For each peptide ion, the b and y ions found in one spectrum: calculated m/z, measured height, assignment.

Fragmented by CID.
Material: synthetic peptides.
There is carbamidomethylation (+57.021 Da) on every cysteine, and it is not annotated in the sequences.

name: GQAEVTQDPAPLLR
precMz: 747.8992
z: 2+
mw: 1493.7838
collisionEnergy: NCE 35
m_z: [666.430,1010.563,781.457,498.340,829.369,909.515,997.458,1109.631,714.342,655.359,485.235,1320.679,586.283,1238.674,1309.711,569.377,1207.595,386.167,288.203,257.124,619.841,555.319,401.287,505.785,926.421,1094.511,455.261,391.232]
int: [100,79,59,46,42,32,29,24,21,18,16,11,10,9,7,6,6,6,4,3,2,2,2,1,1,1,1,1]
annotation: ["y6","y9","y7","y4","b8","y8","b10","y10","b7","y12++","b5","b13","b6","y11","y12","y5","b12","b4","y2","b3","y11++","y10++","y3","y9++","b9","b11","y8++","y7++"]

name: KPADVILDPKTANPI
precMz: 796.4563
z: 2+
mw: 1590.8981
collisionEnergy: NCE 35
m_z: [740.430,852.483,737.456,1363.758,624.372,682.383,511.287,730.909,1081.625,968.541,855.457,625.361,1180.694,1249.715,1366.758,412.219,1295.721,1077.630,732.409,343.198,229.155,1463.810,1178.678,515.282,589.843,643.377,683.882,297.192,226.155,949.535,648.364,539.319,414.235,428.232,369.231,541.316,475.271]
int: [100,90,10,9,8,7,6,6,5,5,5,5,4,4,3,3,3,2,2,2,2,1,1,1,1,1,1,1,1,1,1,1,1,1,1,1,1]
annotation: ["y7","b8","b7","b13","b6","b13++","b5","b14++","y10","y9","y8","b12++","y11","b12","y13","b4","y12","b10","y14++","y3","y2","y14","b11","y5","b11++","y6","y13++","b3","b2","b9","y12++","b10++","y4","y8++","b7++","y10++","b9++"]

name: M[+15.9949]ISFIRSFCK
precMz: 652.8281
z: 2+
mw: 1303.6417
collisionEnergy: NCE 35
m_z: [1044.530,522.768,998.513,697.345,957.497,810.429,1158.543,307.143,541.244,261.127,764.412,348.159,579.310,579.775,608.311,454.212,851.444,495.227,479.252,1157.614,349.176,499.760,426.226,405.718]
int: [100,52,39,35,33,32,28,20,18,18,12,11,10,10,7,6,5,5,5,3,2,1,1,1]
annotation: ["y8","y8++","b8","y5","y7","y6","b9","y2","y4","b2","b6","b3","y9++","b9++","b5","y3","b7","b4","y7++","y9","y5++","b8++","b7++","y6++"]

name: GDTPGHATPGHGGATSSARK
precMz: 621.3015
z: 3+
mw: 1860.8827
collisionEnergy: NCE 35
m_z: [794.901,649.334,649.363,834.374,834.443,563.292,514.731,514.765,717.863,613.815,746.374,607.271,543.242,777.421,737.321,486.254,565.237,548.315,720.400,417.691,417.725,571.752,891.396,636.274,657.795,858.396,274.103,461.283,701.311,1028.454,1028.523,1125.576,446.201,845.424,374.251,744.827,1226.624,303.214,780.345,371.156,360.704,971.502,428.178,325.185,369.164,1213.534,1559.683,1085.476]
int: [100,74,74,60,60,46,38,38,29,29,28,27,24,23,21,20,18,17,13,11,11,11,10,10,8,7,6,6,4,4,4,4,3,3,2,2,1,1,1,1,1,1,1,1,1,1,1,1]
annotation: ["y17++","y14++","y6","b9","y9","y12++","b11++","y11++","y15++","y13++","y16++","b14++","b12++","y8","b8","y10++","b6","y5","y7","b9++","y9++","b13++","b10","b7","b15++","b19++","b3","y4","b16++","b11","y11","y12","b10++","y18++","y3","b17++","y13","y2","b18++","b4","y7++","y10","b5","y6++","b8++","b14","b18","b12"]

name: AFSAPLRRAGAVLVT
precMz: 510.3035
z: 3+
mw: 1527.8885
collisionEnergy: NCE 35
m_z: [705.422,655.888,655.899,219.113,219.134,599.346,576.864,450.264,612.383,729.433,431.286,332.218,485.783,306.145,377.182,559.345,587.319,899.521,743.420,630.382,786.483,514.293]
int: [100,50,50,4,4,2,1,1,1,1,1,1,1,1,1,1,1,1,1,1,1,1]
annotation: ["b14++","b13++","y13++","b2","y2","b12++","y11++","b8++","y12++","y14++","y4","y3","b9++","b3","b4","y6","b6","b8","b7","y7","y8","b10++"]

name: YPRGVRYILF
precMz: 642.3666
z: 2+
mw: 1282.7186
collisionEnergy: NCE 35
m_z: [559.827,512.309,867.509,503.285,365.211,446.743,279.170,417.224,356.213,474.246,711.419,573.314,729.415,810.487,1118.647,1120.663,1005.563,261.123,1023.610,392.254,555.318,892.479,287.161,405.747]
int: [100,80,74,63,57,31,20,18,14,10,9,8,8,7,5,4,4,3,3,2,1,1,1,1]
annotation: ["b9++","y8++","y7","b8++","b6++","b7++","y2","b3","y5++","b4","y5","b5","b6","y6","b9","y9","b8","b2","y8","y3","y4","b7","b5++","y6++"]

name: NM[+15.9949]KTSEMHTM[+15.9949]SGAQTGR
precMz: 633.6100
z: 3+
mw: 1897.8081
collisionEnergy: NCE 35
m_z: [612.246,755.325,819.372,596.763,707.303,589.305,704.801,531.243,924.420,676.337,823.373,538.729,262.086,862.855,462.714,488.205,661.285,532.284,390.181,491.228,578.260,975.402,461.247,333.188,838.343,783.821,655.762,834.345,232.140,246.118,719.792,1061.479,892.890,1192.520,1076.450,295.156]
int: [100,34,28,26,7,7,7,7,6,6,5,5,5,4,3,3,3,3,2,2,2,1,1,1,1,1,1,1,1,1,1,1,1,1,1,1]
annotation: ["b10++","y14++","y15++","y11++","b6","y6","y13++","y10++","y9","y7","y8","b9++","b2","b16++","y9++","b8++","y12++","y5","b3","b4","b5","b8","y4","y3","b7","b14++","b11++","b15++","y2","b4++","b13++","y10","y16++","y11","b9","y6++"]

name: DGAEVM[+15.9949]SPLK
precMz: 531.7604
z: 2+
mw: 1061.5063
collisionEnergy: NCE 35
m_z: [690.385,591.317,819.428,444.282,445.736,472.204,373.135,619.239,357.250,244.093,916.408,173.056,474.247,890.465,706.271,410.218,947.487,260.197,803.324,296.162]
int: [100,85,48,44,24,23,23,14,13,12,8,7,7,7,4,3,3,1,1,1]
annotation: ["y6","y5","y7","y4","y8++","b5","b4","b6","y3","b3","b9","b2","y9++","y8","b7","y7++","y9","y2","b8","y5++"]

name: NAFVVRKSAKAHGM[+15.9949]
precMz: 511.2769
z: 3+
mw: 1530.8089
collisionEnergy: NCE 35
m_z: [673.872,600.338,550.803,655.378,551.330,333.156,709.390,683.889,630.303,186.087,717.335,359.171,501.269,451.764,432.224,431.171,815.489,223.075,559.266,360.134,423.219,166.053,845.430,487.283,687.394,408.248,586.849,531.293,280.136,344.200,902.521,1101.653,973.558,1001.531]
int: [100,25,11,11,11,8,8,7,5,4,4,3,3,2,2,2,2,2,1,1,1,1,1,1,1,1,1,1,1,1,1,1,1,1]
annotation: ["y12++","y11++","y10++","b12++","b10++","b3","y13++","b13++","y6","b2","y7","y7++","y9++","b8++","b4","y4","b7","y2","y5","y3","y8++","y1","y8","b9++","b6","b7++","b11++","b5","y5++","b6++","b8","b10","b9","y9"]

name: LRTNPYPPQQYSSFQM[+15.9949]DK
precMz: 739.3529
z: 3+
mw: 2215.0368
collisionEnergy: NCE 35
m_z: [745.399,679.846,858.366,598.315,1021.430,723.362,771.334,485.283,534.285,684.302,687.803,1149.488,1374.599,866.388,1471.652,904.442,840.412,421.730,1035.473,1067.563,766.878,973.933,639.277,575.248,537.234,373.203,582.336,409.175,977.959,1277.547,511.218,291.672,842.452,923.409,1195.622,817.861,470.256,262.140,270.192,371.240,939.505,342.655,386.171,429.687,1358.685,269.121,243.145,1634.716]
int: [100,63,49,33,29,27,23,21,21,20,18,14,13,13,13,12,10,10,9,9,8,8,8,8,8,8,7,7,6,6,5,5,5,4,4,4,3,3,2,2,2,2,2,2,1,1,1,1]
annotation: ["b6","b11++","y7","b10++","y8","b12++","y6","b4","b9++","y5","y11++","y9","y11","y14++","y12","b15++","b14++","b7++","b17++","b9","b13++","y16++","y10++","y9++","y4","b6++","b5","y3","b16++","y10","y8++","b5++","b7","y15++","b10","y13++","b8++","y2","b2","b3","b8","y5++","y6++","y7++","b11","y4++","b4++","y13"]

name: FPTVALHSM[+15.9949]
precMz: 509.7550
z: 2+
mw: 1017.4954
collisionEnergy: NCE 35
m_z: [436.221,774.381,574.265,427.232,245.128,673.334,390.144,253.085,766.425,503.228,387.694,445.245,346.176,853.457,629.366,871.434,166.053,337.171,516.282,383.716,252.118,287.636]
int: [100,57,57,30,24,22,15,14,14,10,8,7,7,6,6,6,4,3,2,1,1,1]
annotation: ["y8++","y7","y5","b8++","b2","y6","y3","y2","b7","y4","y7++","b4","b3","b8","b6","y8","y1","y6++","b5","b7++","y4++","y5++"]